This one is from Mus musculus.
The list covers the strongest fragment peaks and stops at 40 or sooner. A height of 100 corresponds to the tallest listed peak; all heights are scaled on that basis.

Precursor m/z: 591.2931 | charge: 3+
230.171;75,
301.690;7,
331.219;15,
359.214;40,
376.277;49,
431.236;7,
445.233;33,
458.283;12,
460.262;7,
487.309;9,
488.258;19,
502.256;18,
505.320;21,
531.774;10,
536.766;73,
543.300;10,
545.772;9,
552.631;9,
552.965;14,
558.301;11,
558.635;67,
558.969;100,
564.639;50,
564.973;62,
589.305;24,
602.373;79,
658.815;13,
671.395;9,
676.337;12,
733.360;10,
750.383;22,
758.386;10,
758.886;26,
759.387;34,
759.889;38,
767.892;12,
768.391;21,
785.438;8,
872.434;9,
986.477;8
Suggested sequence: [+229.1629]-ETESGRNS[+79.9663]PEK[+229.1629] [secure]
PTMs: a TMT 6/10/11-plex tag on the N-terminus, phosphorylation on S8 and a TMT 6/10/11-plex tag on K11
Elemental formula: C64[13C]8H121N18[15N]2O29P
Mass error: +1.1 ppm
Backbone bonds with an ion: 10 of 10
Taxon: Mus musculus
Order not shown by the fragments: none
Matched peaks:
376.28	y1 +K[+229.1629]
505.32	y2 +E
602.37	y3 +P
301.69	y3(2+)
359.21	b1 +[+229.1629]-E
460.26	b2 +T
589.31	b3 +E
676.34	b4 +S
733.36	b5 +G
445.23	b6(2+) +R
502.26	b7(2+) +N
487.31	y2-H2O
671.40	y4-H3PO4
785.44	y5-H3PO4
543.30	y8-H3PO4(2+)
872.43	b6-NH3
986.48	b7-NH3
536.77	b8-H3PO4(2+)
331.22	a1
558.64	p-H3PO4(3+)
230.17	tag ion
558.97	p-H3PO4(3+) M+1